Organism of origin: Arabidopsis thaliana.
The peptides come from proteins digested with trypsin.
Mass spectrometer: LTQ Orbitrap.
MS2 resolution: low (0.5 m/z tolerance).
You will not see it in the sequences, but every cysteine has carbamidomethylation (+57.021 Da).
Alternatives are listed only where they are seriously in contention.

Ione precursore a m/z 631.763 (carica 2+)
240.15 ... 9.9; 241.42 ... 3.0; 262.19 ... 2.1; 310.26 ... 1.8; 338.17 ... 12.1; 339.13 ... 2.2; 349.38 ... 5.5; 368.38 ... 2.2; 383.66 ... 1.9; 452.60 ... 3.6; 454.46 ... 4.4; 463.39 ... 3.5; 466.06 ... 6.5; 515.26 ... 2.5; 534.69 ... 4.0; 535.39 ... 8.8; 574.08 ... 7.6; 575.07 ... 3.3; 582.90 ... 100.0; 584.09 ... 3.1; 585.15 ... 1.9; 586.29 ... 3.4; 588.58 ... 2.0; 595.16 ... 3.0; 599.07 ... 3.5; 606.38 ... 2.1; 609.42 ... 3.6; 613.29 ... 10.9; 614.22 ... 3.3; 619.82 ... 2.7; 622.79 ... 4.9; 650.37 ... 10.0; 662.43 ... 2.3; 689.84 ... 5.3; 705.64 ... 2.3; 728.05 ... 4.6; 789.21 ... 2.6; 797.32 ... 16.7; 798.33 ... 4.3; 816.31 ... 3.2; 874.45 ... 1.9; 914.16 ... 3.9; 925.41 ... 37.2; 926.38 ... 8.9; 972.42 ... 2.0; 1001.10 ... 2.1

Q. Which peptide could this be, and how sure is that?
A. S(+79.97)GIQFDWSSR
Conf.: 0.99

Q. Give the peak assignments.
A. 262.19 y2; 349.38 y3; 535.39 y4; 650.37 y5; 797.32 y6; 925.41 y7; 463.39 y7²⁺; 338.17 b3; 466.06 b4; 613.29 b5; 240.15 b3-H3PO4; 368.38 b4-H3PO4; 515.26 b5-H3PO4; 595.16 b5-H2O; 816.31 b7-H3PO4; 310.26 a3; 582.90 p-H3PO4²⁺; 622.79 p-H2O²⁺; 614.22 b5+i; 798.33 y6+i; 926.38 y7+i

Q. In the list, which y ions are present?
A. y2, y3, y4, y5, y6 and y7.